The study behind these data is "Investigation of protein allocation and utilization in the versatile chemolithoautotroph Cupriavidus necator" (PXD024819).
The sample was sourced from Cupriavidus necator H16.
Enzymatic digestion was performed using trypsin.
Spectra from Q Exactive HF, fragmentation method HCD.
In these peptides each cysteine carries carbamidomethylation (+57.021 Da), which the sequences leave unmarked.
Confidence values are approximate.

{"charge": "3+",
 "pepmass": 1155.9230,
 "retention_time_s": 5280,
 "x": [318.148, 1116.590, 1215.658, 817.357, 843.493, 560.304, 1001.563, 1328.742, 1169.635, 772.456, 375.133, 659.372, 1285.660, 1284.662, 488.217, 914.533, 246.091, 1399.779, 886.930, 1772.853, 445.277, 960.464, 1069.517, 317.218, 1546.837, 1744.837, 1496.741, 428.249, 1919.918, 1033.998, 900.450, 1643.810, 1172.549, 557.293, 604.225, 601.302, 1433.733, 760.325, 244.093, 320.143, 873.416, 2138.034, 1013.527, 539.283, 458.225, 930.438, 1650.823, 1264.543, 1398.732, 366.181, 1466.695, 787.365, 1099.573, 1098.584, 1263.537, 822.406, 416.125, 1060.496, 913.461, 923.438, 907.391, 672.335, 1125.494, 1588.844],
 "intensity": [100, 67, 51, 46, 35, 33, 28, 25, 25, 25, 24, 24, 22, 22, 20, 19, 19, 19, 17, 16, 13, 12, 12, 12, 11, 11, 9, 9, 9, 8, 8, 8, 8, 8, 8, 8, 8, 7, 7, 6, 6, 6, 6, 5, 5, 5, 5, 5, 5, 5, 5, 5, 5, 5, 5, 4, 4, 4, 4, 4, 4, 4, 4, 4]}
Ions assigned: 317.22 (y3), 445.28 (y4), 560.30 (y5), 659.37 (y6), 772.46 (y7), 843.49 (y8), 914.53 (y9), 1001.56 (y10), 1116.59 (y11), 1215.66 (y12), 1328.74 (y13), 1399.78 (y14), 1546.84 (y15), 246.09 (b2), 375.13 (b3), 488.22 (b4), 601.30 (b5), 672.34 (b6), 787.37 (b7), 900.45 (b8), 1013.53 (b9), 1169.64 (b10), 1284.66 (b11), 1496.74 (b13), 1643.81 (b14), 822.41 (b14++), 1772.85 (b15), 886.93 (b15++), 1919.92 (b16), 960.46 (b16++), 1034.00 (b17++), 2138.03 (b18), 1069.52 (b18++), 428.25 (y4-NH3), 1098.58 (y11-H2O), 1099.57 (y11-NH3), 244.09 (internal DQ), 366.18 (internal FFA), 1285.66 (b11 isotope)
Peptide: NMEIIADLLRDPDFEFFALVDSAALVDQLGK
Chance of being right: 99%
Modified residues: none
Calculated mass: 3464.7538 Da
Precursor error: -1.9 ppm
Cleavages seen: 26 of 30
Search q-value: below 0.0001
From protein: Amino acid aldolase or racemase (H16_B1211, Q0K1X3)
Organism: Cupriavidus necator